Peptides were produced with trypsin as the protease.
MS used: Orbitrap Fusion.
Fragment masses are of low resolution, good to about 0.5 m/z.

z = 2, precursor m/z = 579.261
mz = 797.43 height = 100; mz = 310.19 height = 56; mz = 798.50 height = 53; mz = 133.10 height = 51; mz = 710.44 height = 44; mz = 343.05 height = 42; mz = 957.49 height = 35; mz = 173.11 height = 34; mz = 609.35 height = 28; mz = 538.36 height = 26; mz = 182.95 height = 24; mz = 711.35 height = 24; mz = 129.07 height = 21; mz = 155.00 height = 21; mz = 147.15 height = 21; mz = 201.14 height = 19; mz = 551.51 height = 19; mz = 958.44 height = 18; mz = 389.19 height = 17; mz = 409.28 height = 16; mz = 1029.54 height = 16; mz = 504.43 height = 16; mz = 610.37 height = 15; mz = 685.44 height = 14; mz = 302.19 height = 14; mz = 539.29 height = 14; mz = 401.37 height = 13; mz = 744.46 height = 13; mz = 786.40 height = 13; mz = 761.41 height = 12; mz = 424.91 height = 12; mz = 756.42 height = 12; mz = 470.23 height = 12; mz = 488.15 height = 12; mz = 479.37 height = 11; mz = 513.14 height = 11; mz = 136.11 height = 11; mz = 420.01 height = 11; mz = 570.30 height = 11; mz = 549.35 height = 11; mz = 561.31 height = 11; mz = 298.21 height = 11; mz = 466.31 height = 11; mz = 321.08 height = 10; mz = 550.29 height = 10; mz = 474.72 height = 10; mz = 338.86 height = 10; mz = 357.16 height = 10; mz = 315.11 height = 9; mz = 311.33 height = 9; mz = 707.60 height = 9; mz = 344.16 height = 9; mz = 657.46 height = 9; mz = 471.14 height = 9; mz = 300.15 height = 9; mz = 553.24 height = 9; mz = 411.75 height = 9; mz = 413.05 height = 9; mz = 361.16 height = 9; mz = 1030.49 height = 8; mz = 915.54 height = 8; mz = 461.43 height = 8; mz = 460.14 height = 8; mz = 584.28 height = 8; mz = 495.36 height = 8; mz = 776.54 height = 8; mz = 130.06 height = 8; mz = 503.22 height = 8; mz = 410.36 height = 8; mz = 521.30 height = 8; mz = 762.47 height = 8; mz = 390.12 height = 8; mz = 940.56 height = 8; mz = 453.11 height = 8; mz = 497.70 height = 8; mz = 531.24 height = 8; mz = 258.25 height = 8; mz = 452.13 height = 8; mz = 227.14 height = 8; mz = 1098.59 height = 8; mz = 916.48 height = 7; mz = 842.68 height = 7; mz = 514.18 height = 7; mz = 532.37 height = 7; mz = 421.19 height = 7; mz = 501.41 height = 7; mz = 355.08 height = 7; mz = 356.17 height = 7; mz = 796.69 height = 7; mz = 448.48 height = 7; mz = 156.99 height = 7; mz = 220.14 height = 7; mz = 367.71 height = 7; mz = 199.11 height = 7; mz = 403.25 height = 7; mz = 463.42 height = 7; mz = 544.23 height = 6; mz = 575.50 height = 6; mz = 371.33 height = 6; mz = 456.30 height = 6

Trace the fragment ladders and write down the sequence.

Taking the precursor at m/z 579.261 with its charge of 2+, we get a neutral mass of 1156.507 Da.

Stepping through the y ions from the C-terminus, beginning from water plus a proton (19.018):
y1 147.15: +128.13 = K/Q
y2 310.19: +163.04 = Y
y3 409.28: +99.09 = V
y4 538.36: +129.08 = E
y5 609.35: +70.99 = A
y6 710.44: +101.09 = T
y7 797.43: +86.99 = S
y8 957.49: +160.06 = C(+57.02)
From: last y ion; to: whole peptide (MH+); difference: 200.02 = tentatively A + E, or L/I + S, or T + V, order unknown

The b ladder begins at 1.007 (a proton) and is read from the N-terminus:
b2 201.14: +200.13 = tentatively A + E, or L/I + S, or T + V, order unknown
b3 361.16: +160.02 = C(+57.02)
b5 549.35: +188.19 = tentatively G + M, or S + T, order unknown

Together the steps give [200.13]C(cam)STAEVY(K/Q), with each open stretch written as its mass.

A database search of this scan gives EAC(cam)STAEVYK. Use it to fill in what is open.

EA weighs 200.080, for the gap of 200.13.
Whole peptide: calculated 1156.507 Da, measured 1156.507.

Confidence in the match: very high, 99%
Marked peaks: imm(Y) 136.11; y1 147.15; a2 173.11; b2 201.14; y2 310.19; b3-H2O 343.05; b3 361.16; y3 409.28; y8²⁺ 479.37; b5-H2O 531.24; y4 538.36; b5 549.35; prec-H2O²⁺ 570.30; y5 609.35; y5 isotope 610.37; y6 710.44; y6 isotope 711.35; y7 797.43; y7 isotope 798.50; y8 957.49; y8 isotope 958.44